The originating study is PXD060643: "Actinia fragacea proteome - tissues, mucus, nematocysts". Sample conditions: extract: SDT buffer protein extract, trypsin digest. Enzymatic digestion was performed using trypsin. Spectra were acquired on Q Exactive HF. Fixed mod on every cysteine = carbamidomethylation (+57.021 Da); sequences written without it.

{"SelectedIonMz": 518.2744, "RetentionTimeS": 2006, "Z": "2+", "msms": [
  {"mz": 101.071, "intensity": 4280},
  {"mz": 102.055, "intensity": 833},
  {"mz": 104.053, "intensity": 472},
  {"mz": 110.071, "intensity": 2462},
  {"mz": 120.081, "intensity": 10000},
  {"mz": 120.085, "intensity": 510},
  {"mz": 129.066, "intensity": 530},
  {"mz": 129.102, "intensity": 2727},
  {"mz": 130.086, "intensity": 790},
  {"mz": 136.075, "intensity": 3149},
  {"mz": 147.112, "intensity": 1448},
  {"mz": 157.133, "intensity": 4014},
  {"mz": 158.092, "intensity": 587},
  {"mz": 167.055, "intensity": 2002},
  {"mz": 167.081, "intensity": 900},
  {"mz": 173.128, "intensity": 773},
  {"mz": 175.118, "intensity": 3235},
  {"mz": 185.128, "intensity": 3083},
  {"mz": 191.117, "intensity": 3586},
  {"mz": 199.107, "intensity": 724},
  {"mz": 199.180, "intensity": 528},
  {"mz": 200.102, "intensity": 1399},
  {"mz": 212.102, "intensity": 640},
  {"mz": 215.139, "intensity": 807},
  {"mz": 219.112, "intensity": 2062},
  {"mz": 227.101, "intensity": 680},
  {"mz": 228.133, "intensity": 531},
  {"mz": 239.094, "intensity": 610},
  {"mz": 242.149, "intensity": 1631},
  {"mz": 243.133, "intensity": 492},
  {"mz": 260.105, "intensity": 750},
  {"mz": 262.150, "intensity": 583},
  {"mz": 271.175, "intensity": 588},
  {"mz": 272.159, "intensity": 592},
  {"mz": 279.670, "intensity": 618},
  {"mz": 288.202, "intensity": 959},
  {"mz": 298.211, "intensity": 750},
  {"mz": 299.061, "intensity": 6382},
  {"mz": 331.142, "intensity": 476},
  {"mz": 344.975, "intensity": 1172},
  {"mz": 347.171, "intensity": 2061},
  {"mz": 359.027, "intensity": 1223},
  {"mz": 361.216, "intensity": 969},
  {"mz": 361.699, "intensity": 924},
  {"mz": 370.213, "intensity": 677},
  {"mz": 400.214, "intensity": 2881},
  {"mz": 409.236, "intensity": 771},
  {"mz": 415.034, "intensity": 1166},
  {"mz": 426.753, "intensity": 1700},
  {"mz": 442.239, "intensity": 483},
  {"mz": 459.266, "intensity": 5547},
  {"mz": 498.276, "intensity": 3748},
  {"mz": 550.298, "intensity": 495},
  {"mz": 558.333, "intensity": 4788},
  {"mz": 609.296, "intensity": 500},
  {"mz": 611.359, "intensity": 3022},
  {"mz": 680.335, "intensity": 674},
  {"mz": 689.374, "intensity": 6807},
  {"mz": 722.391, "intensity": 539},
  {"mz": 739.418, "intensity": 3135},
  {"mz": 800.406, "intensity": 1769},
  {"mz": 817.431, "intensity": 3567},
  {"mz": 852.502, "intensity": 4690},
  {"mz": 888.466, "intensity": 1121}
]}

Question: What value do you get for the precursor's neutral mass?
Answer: (m/z − 1.00728) × 2 = 1034.534 Da.

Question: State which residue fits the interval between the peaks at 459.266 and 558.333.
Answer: Between the peaks lies a gap of 99.067, matching valine (V), for which the residue mass is 99.068.

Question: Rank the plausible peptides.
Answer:
1. FAQMVGNIR [99%]

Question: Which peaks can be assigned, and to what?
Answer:
175.118 y1
288.202 y2
459.266 y4
558.333 y5
279.670 y5 2+
689.374 y6
817.431 y7
888.466 y8
219.112 b2
347.171 b3
158.092 y1-NH3
271.175 y2-NH3
442.239 y4-NH3
800.406 y7-NH3
191.117 a2
331.142 internal-AQM
101.071 imm. Q
104.053 imm. M
120.081 imm. F